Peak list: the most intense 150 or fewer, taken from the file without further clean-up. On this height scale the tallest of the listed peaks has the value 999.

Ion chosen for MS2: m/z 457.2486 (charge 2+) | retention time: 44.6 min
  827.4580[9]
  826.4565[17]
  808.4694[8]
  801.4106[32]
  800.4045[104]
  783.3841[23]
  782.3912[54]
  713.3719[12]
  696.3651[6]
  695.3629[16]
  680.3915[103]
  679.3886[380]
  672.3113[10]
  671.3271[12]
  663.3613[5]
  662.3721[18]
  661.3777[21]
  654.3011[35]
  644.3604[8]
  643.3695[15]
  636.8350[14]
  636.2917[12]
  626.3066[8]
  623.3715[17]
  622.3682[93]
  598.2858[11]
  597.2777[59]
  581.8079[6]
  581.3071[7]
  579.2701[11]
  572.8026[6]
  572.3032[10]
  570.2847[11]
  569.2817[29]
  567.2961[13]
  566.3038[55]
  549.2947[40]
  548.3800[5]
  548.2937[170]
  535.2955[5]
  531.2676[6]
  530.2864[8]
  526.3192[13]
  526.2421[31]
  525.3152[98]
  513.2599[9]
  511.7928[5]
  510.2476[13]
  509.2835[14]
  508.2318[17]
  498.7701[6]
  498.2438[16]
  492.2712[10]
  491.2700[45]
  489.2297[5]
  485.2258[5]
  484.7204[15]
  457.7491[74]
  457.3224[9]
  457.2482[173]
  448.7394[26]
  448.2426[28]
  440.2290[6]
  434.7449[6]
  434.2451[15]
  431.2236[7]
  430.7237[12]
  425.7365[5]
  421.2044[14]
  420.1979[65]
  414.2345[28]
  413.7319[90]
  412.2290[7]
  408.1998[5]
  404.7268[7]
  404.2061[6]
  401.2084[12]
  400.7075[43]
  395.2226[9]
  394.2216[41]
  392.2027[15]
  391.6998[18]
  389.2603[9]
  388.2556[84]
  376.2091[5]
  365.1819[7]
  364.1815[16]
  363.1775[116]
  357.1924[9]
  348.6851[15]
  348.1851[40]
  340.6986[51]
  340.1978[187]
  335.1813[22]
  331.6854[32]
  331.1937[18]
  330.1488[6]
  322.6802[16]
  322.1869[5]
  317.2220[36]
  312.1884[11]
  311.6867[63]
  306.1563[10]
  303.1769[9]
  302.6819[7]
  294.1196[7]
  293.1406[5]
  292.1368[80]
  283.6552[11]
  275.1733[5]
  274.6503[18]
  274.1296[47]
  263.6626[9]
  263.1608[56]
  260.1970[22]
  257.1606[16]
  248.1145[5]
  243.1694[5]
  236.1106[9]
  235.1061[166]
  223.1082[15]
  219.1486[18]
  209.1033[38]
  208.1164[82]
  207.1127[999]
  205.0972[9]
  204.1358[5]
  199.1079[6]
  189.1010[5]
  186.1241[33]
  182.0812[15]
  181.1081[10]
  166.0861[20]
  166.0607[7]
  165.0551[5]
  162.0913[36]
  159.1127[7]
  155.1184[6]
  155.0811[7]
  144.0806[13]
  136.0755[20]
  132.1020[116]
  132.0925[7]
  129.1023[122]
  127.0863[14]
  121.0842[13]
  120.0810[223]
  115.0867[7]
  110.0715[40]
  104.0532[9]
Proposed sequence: SFGPHAGKL
Confidence in the match: near certain, 99%
Mods: none
Molecular formula: C42H64N12O11
Matched intensity: 72%
Bond coverage: 8 of 8
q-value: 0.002
Species: Homo sapiens
Fragment assignments: 132.1020 [y1 +L] | 260.1970 [y2 +K] | 317.2220 [y3 +G] | 388.2556 [y4 +A] | 525.3152 [y5 +H] | 263.1608 [y5(2+)] | 622.3682 [y6 +P] | 311.6867 [y6(2+)] | 679.3886 [y7 +G] | 340.1978 [y7(2+)] | 826.4565 [y8 +F] | 413.7319 [y8(2+)] | 235.1061 [b2 +SF] | 526.2421 [b5 +GPH] | 597.2777 [b6 +A] | 654.3011 [b7 +G] | 782.3912 [b8 +K] | 391.6998 [b8(2+)] | 243.1694 [y2-NH3] | 303.1769 [y6-NH3(2+)] | 331.6854 [y7-NH3(2+)] | 508.2318 [b5-H2O] | 579.2701 [b6-H2O] | 636.2917 [b7-H2O] | 207.1127 [a2] | 498.2438 [a5] | 569.2817 [a6] | 626.3066 [a7] | 448.2426 [precursor-H2O(2+)] | 457.2482 [precursor(2+)] | 127.0863 [int(GP-CO)] | 155.0811 [int(GP)] | 181.1081 [int(HA-CO)] | 186.1241 [int(GK)] | 205.0972 [int(FG)] | 209.1033 [int(HA)] | 257.1606 [int(AGK)] | 306.1563 [int(PHA)] | 363.1775 [int(GPHA)] | 394.2216 [int(HAGK)] | 491.2700 [int(PHAGK)] | 110.0715 [imm. H] | 120.0810 [imm. F] | 121.0842 [imm. F 13C] | 208.1164 [a2 13C] | 236.1106 [b2 13C] | 263.6626 [y5(2+) 13C] | 312.1884 [y6(2+) 13C] | 340.6986 [y7(2+) 13C] | 364.1815 [int(GPHA) 13C] | 365.1819 [int(GPHA) 13C2] | 389.2603 [y4 13C] | 392.2027 [b8(2+) 13C] | 395.2226 [int(HAGK) 13C] | 414.2345 [y8(2+) 13C] | 457.7491 [precursor(2+) 13C] | 492.2712 [int(PHAGK) 13C] | 526.3192 [y5 13C] | 570.2847 [a6 13C] | 598.2858 [b6 13C] | 623.3715 [y6 13C] | 680.3915 [y7 13C] | 827.4580 [y8 13C]

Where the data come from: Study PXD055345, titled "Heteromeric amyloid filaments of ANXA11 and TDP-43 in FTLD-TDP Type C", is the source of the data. Derived from Homo sapiens. Sample details: material: prefrontal cortex, sarkosyl-insoluble filament extract; clinical group: FTLD-TDP type C; extract: sarkosyl-insoluble, chymotrypsin digest; fraction: 4. Proteolysis was carried out with chymotrypsin. Tandem mass spectra were obtained on Q Exactive Plus by means of HCD fragmentation.